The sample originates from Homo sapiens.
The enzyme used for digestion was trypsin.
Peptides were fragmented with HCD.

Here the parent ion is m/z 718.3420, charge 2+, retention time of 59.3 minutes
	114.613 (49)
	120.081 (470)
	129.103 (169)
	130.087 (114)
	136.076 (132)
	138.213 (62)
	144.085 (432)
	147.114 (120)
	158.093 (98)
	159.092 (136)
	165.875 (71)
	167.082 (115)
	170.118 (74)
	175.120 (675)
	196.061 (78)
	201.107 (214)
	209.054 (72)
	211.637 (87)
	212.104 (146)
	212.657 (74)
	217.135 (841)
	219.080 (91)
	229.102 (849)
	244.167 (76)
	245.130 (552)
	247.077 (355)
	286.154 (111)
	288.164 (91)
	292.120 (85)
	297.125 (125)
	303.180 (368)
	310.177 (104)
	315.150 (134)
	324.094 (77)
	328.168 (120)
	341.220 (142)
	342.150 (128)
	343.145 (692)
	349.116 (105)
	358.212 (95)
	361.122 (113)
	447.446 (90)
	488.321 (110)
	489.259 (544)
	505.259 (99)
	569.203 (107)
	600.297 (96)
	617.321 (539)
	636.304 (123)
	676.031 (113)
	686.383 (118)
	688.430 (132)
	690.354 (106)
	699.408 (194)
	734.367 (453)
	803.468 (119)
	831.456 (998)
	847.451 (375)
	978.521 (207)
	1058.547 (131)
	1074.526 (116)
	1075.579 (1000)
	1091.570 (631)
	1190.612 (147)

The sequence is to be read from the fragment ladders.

Precursor: m/z 718.3420; charge: 2+; neutral mass: 1434.669 Da.

For the y series, read from the C-terminus and start from water plus a proton (19.018):
y1 175.120: +156.102 = R
y2 303.180: +128.060 = Q
y3 489.259: +186.079 = W
y4 617.321: +128.062 = Q
y6 831.456: +214.135 = perhaps L/I + T (order unknown)
y7 978.521: +147.065 = F
y8 1075.579: +97.058 = P
Last y -> MH+ (whole peptide): 360.10 = residues left unassigned

For the b series, read from the N-terminus and start from a proton (1.007):
b2 247.077: +246.070 = perhaps D + M (order unknown)
b3 361.122: +114.045 = N

These singly charged ions give only part of the sequence: <246.070>NPF<214.135>QWQR.

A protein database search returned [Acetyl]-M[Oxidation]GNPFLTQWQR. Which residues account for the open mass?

246.070: [Acetyl]-M[Oxidation]G, 246.067 by calculation
214.135: LT, 214.132 by calculation
Peptide mass: 1434.671 Da (calculated).

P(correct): 90%
Matched peaks: 120.081 is imm(F), 158.093 is y1-NH3, 159.092 is imm(W), 175.120 is y1, 219.080 is a2, 247.077 is b2, 286.154 is y2-NH3, 303.180 is y2, 361.122 is b3, 489.259 is y3, 600.297 is y4-NH3, 617.321 is y4, 831.456 is y6, 978.521 is y7, 1058.547 is y8-NH3, 1075.579 is y8